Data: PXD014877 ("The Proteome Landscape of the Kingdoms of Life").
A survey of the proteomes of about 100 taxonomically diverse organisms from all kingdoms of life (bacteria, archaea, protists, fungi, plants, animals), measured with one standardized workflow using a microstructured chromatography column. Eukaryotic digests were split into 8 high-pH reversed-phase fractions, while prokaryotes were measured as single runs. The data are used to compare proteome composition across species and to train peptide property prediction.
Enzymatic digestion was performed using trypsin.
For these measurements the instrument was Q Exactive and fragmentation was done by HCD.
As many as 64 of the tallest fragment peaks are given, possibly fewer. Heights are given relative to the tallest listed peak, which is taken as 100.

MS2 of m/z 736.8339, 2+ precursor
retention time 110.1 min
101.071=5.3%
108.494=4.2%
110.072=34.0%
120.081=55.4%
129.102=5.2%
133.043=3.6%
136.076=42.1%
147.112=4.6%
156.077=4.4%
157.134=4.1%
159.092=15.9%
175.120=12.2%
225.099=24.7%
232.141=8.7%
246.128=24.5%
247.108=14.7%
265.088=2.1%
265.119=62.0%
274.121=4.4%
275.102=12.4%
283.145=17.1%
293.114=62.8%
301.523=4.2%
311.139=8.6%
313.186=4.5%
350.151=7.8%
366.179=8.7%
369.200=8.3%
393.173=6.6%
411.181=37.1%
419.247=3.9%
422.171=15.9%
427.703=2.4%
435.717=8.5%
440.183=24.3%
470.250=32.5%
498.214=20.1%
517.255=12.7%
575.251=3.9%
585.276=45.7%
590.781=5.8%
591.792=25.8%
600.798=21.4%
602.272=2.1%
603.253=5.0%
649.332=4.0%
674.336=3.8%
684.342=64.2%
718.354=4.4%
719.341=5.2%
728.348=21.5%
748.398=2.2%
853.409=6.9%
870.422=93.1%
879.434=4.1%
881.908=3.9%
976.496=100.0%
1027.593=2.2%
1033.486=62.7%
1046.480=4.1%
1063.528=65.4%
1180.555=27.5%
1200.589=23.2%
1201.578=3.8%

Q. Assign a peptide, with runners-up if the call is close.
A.
#1 EYFYWVDTHGR 99%

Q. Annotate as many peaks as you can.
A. 110.07 [immonium H], 120.08 [immonium F], 136.08 [immonium Y], 159.09 [immonium W], 175.12 [y1+], 232.14 [y2+], 265.12 [a2+], 275.10 [b2-H2O+], 283.15 [YF-CO internal], 293.11 [b2+], 311.14 [YF internal], 350.15 [YW internal], 369.20 [y3+], 422.17 [b3-H2O+], 435.72 [y7++], 440.18 [b3+], 470.25 [y4+], 585.28 [y5+], 590.78 [y9++], 684.34 [y6+], 870.42 [y7+], 1033.49 [y8+], 1180.56 [y9+]

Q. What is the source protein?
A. Chromosome 8 open reading frame 82 (C2H8orf82, A0A8V0XX99, Gallus gallus), residues 129 to 139.

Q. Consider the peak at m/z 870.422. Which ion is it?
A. The signal at m/z 870.422 corresponds to y7+, namely the last 7 residues (WVDTHGR), charge 1+.